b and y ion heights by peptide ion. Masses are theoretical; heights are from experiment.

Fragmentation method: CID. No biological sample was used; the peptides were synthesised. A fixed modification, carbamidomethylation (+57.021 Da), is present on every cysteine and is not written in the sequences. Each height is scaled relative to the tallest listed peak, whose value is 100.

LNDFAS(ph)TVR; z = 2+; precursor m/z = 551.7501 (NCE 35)
```
• 175.119 — 9 [y1]
• 228.134 — 31 [b2]
• 271.620 — 4 [y4²⁺]
• 274.187 — 5 [y2]
• 343.161 — 36 [b3]
• 375.235 — 10 [y3]
• 380.673 — 3 [y6²⁺]
• 438.187 — 5 [y7²⁺]
• 490.230 — 20 [b4]
• 495.208 — 46 [y8²⁺]
• 542.233 — 100 [y4]
• 561.267 — 8 [b5]
• 613.271 — 44 [y5]
• 728.265 — 2 [b6]
• 760.339 — 39 [y6]
• 875.366 — 72 [y7]
• 928.381 — 3 [b8]
• 989.409 — 6 [y8]
```

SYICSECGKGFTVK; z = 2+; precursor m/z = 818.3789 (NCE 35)
```
• 246.181 — 3 [y2]
• 251.103 — 12 [b2]
• 347.229 — 10 [y3]
• 364.187 — 9 [b3]
• 448.737 — 3 [y8²⁺]
• 494.297 — 6 [y4]
• 524.217 — 4 [b4]
• 551.319 — 37 [y5]
• 556.774 — 7 [y10²⁺]
• 571.734 — 1 [b10²⁺]
• 611.249 — 3 [b5]
• 636.789 — 63 [y11²⁺]
• 645.268 — 2 [b11²⁺]
• 679.414 — 9 [y6]
• 693.331 — 100 [y12²⁺]
• 695.792 — 5 [b12²⁺]
• 736.435 — 30 [y7]
• 740.292 — 5 [b6]
• 745.326 — 3 [b13²⁺]
• 774.863 — 11 [y13²⁺]
• 896.466 — 38 [y8]
• 900.323 — 4 [b7]
• 957.344 — 3 [b8]
• 1025.508 — 22 [y9]
• 1085.439 — 8 [b9]
• 1112.541 — 57 [y10]
• 1142.460 — 6 [b10]
• 1272.571 — 49 [y11]
• 1289.529 — 11 [b11]
• 1385.655 — 9 [y12]
• 1390.577 — 9 [b12]
• 1489.645 — 14 [b13]
```

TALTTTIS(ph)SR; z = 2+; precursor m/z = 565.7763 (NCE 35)
```
• 173.092 — 43 [b2]
• 175.119 — 9 [y1]
• 262.151 — 20 [y2]
• 286.176 — 40 [b3]
• 322.144 — 2 [y5²⁺]
• 372.668 — 4 [y6²⁺]
• 387.224 — 47 [b4]
• 423.192 — 8 [y7²⁺]
• 429.149 — 61 [y3]
• 479.734 — 100 [y8²⁺]
• 488.271 — 13 [b5]
• 515.252 — 10 [y9²⁺]
• 542.233 — 55 [y4]
• 589.319 — 17 [b6]
• 643.281 — 50 [y5]
• 702.403 — 10 [b7]
• 744.329 — 83 [y6]
• 845.376 — 97 [y7]
• 869.402 — 4 [b8]
• 956.434 — 4 [b9]
• 958.461 — 46 [y8]
```

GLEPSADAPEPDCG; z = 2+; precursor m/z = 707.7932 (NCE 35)
```
• 236.070 — 4 [y2]
• 300.155 — 17 [b3]
• 351.097 — 1 [y3]
• 397.208 — 1 [b4]
• 448.150 — 62 [y4]
• 484.240 — 6 [b5]
• 555.277 — 35 [b6]
• 577.192 — 6 [y5]
• 670.304 — 100 [b7]
• 674.245 — 63 [y6]
• 741.341 — 58 [b8]
• 745.282 — 85 [y7]
• 838.394 — 4 [b9]
• 860.309 — 46 [y8]
• 931.346 — 13 [y9]
• 967.437 — 66 [b10]
• 1115.431 — 65 [y11]
• 1179.516 — 4 [b12]
```

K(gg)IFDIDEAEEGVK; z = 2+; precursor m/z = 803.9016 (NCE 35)
```
• 303.203 — 3 [y3]
• 356.229 — 17 [b2]
• 432.245 — 6 [y4]
• 503.298 — 16 [b3]
• 561.288 — 5 [y5]
• 618.325 — 9 [b4]
• 632.325 — 9 [y6]
• 730.849 — 1 [b12²⁺]
• 731.409 — 20 [b5]
• 761.368 — 13 [y7]
• 846.436 — 6 [b6]
• 876.395 — 39 [y8]
• 975.478 — 4 [b7]
• 989.479 — 24 [y9]
• 1046.515 — 3 [b8]
• 1104.505 — 38 [y10]
• 1175.558 — 4 [b9]
• 1251.574 — 100 [y11]
• 1304.600 — 4 [b10]
• 1361.622 — 2 [b11]
• 1364.658 — 4 [y12]
• 1460.690 — 5 [b12]
```

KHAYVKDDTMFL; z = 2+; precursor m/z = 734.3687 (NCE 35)
```
• 266.161 — 2 [b2]
• 279.170 — 5 [y2]
• 337.198 — 2 [b3]
• 500.262 — 3 [b4]
• 595.287 — 15 [b10²⁺]
• 599.330 — 9 [b5]
• 668.821 — 31 [b11²⁺]
• 670.321 — 100 [y11²⁺]
• 727.425 — 1 [b6]
• 842.452 — 3 [b7]
• 869.407 — 6 [y7]
• 957.479 — 4 [b8]
• 968.476 — 5 [y8]
• 1058.526 — 1 [b9]
• 1131.539 — 9 [y9]
• 1189.567 — 6 [b10]
• 1202.576 — 12 [y10]
• 1339.635 — 4 [y11]
```

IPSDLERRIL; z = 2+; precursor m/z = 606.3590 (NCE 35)
```
• 343.719 — 10 [y5²⁺]
• 400.261 — 49 [y6²⁺]
• 401.287 — 5 [y3]
• 413.203 — 8 [b4]
• 457.775 — 6 [y7²⁺]
• 484.270 — 21 [b8²⁺]
• 501.291 — 7 [y8²⁺]
• 526.287 — 4 [b5]
• 540.812 — 11 [b9²⁺]
• 549.817 — 100 [y9²⁺]
• 557.388 — 28 [y4]
• 655.330 — 10 [b6]
• 686.431 — 1 [y5]
• 799.515 — 6 [y6]
• 811.431 — 2 [b7]
```

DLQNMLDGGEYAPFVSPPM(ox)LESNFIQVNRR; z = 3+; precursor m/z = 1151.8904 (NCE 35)
```
• 445.263 — 1 [y3]
• 471.220 — 1 [b4]
• 523.796 — 2 [y8²⁺]
• 544.331 — 2 [y4]
• 567.312 — 4 [y9²⁺]
• 602.260 — 5 [b5]
• 631.834 — 4 [y10²⁺]
• 672.390 — 2 [y5]
• 688.376 — 3 [y11²⁺]
• 715.344 — 4 [b6]
• 785.474 — 2 [y6]
• 810.420 — 5 [y13²⁺]
• 830.371 — 3 [b7]
• 858.946 — 76 [y14²⁺]
• 887.393 — 2 [b8]
• 902.462 — 100 [y15²⁺]
• 932.542 — 2 [y7]
• 944.414 — 5 [b9]
• 951.996 — 3 [y16²⁺]
• 1025.531 — 4 [y17²⁺]
• 1046.585 — 4 [y8]
• 1073.457 — 35 [b10]
• 1109.576 — 35 [y19²⁺]
• 1133.617 — 5 [y9]
• 1191.107 — 21 [y20²⁺]
• 1236.520 — 9 [b11]
• 1255.628 — 11 [y21²⁺]
• 1262.660 — 3 [y10]
• 1284.139 — 4 [y22²⁺]
• 1307.557 — 22 [b12]
• 1312.650 — 25 [y23²⁺]
• 1370.163 — 8 [y24²⁺]
• 1375.744 — 2 [y11]
• 1404.610 — 2 [b13]
• 1426.705 — 19 [y25²⁺]
• 1492.226 — 3 [y26²⁺]
• 1549.247 — 3 [y27²⁺]
• 1551.678 — 2 [b14]
• 1619.832 — 2 [y13]
• 1640.276 — 1 [b29²⁺]
• 1650.747 — 12 [b15]
• 1737.779 — 8 [b16]
```

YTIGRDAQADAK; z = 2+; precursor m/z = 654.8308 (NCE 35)
```
• 218.150 — 26 [y2]
• 265.118 — 3 [b2]
• 333.177 — 5 [y3]
• 404.214 — 6 [y4]
• 453.227 — 1 [b8²⁺]
• 466.233 — 2 [y9²⁺]
• 522.775 — 10 [y10²⁺]
• 532.273 — 2 [y5]
• 546.259 — 4 [b10²⁺]
• 573.299 — 7 [y11²⁺]
• 581.778 — 1 [b11²⁺]
• 591.325 — 4 [b5]
• 603.310 — 16 [y6]
• 706.352 — 19 [b6]
• 718.337 — 3 [y7]
• 777.389 — 5 [b7]
• 905.448 — 12 [b8]
• 931.459 — 6 [y9]
• 976.485 — 11 [b9]
• 1044.543 — 4 [y10]
• 1091.512 — 100 [b10]
• 1145.591 — 1 [y11]
• 1162.549 — 23 [b11]
```

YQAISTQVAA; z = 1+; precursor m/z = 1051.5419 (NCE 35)
```
• 363.166 — 3 [b3]
• 476.250 — 4 [b4]
• 563.282 — 3 [b5]
• 576.299 — 5 [y6]
• 664.330 — 4 [b6]
• 689.383 — 6 [y7]
• 760.420 — 17 [y8]
• 792.389 — 17 [b7]
• 891.457 — 100 [b8]
• 962.494 — 75 [b9]
```

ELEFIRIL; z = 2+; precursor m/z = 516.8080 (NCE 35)
```
• 243.134 — 6 [b2]
• 245.186 — 7 [y2]
• 331.223 — 2 [y5²⁺]
• 372.177 — 6 [b3]
• 394.719 — 2 [b6²⁺]
• 395.745 — 3 [y6²⁺]
• 401.287 — 100 [y3]
• 451.261 — 9 [b7²⁺]
• 632.329 — 4 [b5]
• 661.440 — 27 [y5]
• 788.430 — 4 [b6]
• 790.482 — 16 [y6]
• 901.514 — 4 [b7]
```

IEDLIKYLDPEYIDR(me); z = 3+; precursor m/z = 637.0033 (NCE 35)
```
• 189.135 — 1 [y1]
• 243.134 — 11 [b2]
• 290.658 — 1 [y4²⁺]
• 304.162 — 3 [y2]
• 358.161 — 7 [b3]
• 403.706 — 83 [y6²⁺]
• 417.246 — 13 [y3]
• 438.247 — 1 [b7²⁺]
• 461.219 — 15 [y7²⁺]
• 471.245 — 7 [b4]
• 494.789 — 2 [b8²⁺]
• 552.303 — 30 [b9²⁺]
• 580.309 — 30 [y4]
• 584.329 — 10 [b5]
• 599.293 — 5 [y9²⁺]
• 600.829 — 2 [b10²⁺]
• 663.340 — 14 [y10²⁺]
• 665.350 — 5 [b11²⁺]
• 709.352 — 8 [y5]
• 712.424 — 2 [b6]
• 719.882 — 22 [y11²⁺]
• 746.882 — 7 [b12²⁺]
• 776.424 — 6 [y12²⁺]
• 803.424 — 2 [b13²⁺]
• 806.404 — 35 [y6]
• 833.938 — 100 [y13²⁺]
• 860.938 — 8 [b14²⁺]
• 875.487 — 5 [b7]
• 898.459 — 16 [y14²⁺]
• 921.431 — 13 [y7]
• 988.571 — 9 [b8]
• 1103.598 — 34 [b9]
• 1329.694 — 1 [b11]
```

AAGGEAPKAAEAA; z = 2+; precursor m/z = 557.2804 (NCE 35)
```
• 257.124 — 1 [b4]
• 341.680 — 1 [b8²⁺]
• 386.167 — 9 [b5]
• 412.717 — 2 [b10²⁺]
• 429.222 — 2 [y9²⁺]
• 457.204 — 17 [b6]
• 477.238 — 36 [b11²⁺]
• 486.243 — 4 [y11²⁺]
• 512.757 — 100 [b12²⁺]
• 521.762 — 10 [y12²⁺]
• 657.357 — 27 [y7]
• 682.352 — 2 [b8]
• 728.394 — 17 [y8]
• 753.389 — 2 [b9]
• 857.436 — 3 [y9]
• 914.458 — 2 [y10]
• 953.469 — 13 [b11]
• 971.479 — 4 [y11]
• 1024.506 — 1 [b12]
```

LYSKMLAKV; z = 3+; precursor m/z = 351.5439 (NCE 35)
```
• 246.181 — 1 [y2]
• 277.155 — 11 [b2]
• 281.175 — 4 [y5²⁺]
• 317.218 — 4 [y3]
• 345.223 — 6 [y6²⁺]
• 368.707 — 4 [b6²⁺]
• 388.739 — 100 [y7²⁺]
• 430.302 — 4 [y4]
• 468.273 — 1 [b8²⁺]
• 470.270 — 55 [y8²⁺]
• 492.282 — 1 [b4]
• 561.343 — 3 [y5]
```